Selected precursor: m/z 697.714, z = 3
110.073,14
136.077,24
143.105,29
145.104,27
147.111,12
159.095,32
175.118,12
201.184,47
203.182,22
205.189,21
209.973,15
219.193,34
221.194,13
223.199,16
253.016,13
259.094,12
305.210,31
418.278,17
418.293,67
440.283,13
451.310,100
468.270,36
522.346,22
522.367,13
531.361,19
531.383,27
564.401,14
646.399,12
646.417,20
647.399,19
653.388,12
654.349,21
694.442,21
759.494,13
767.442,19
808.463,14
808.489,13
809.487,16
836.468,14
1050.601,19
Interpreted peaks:
mz,ion
451.310,y(1) +K[+304.2054]
522.346,y(2) +A
653.388,y(3) +M
418.293,b(1) +[+304.2054]-L
531.383,b(2) +L
694.442,b(3) +Y
808.489,b(4) +N
1050.601,b(6) +LE
136.077,Y immonium
305.210,tag ion
Shortlist:
  [+304.2054]-LLYNLEMEQMAK[+304.2054] [near certain, 99%]
Mods: an iTRAQ 8-plex tag on the N-terminus and an iTRAQ 8-plex tag on K12
Molecular formula: C79[13C]14H155N21[15N]2O26S2
Intensity explained: 37%
Backbone bonds with an ion: 8 of 11
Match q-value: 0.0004
Protein match: ADP ribosylation factor guanine nucleotide exchange factor 1 (ARFGEF1, A0ABI7WET4)
Organism: Felis catus
Precursor neutral mass: 2090.120 Da
Order not fixed by the main ion series: L5-E6, M7-Q9

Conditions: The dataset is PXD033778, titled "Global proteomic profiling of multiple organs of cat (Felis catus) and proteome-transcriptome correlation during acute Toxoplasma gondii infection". Sample from Felis catus. Recorded for this sample: time: 7 days post-infection. Protease used: trypsin. Data were collected on TripleTOF 5600.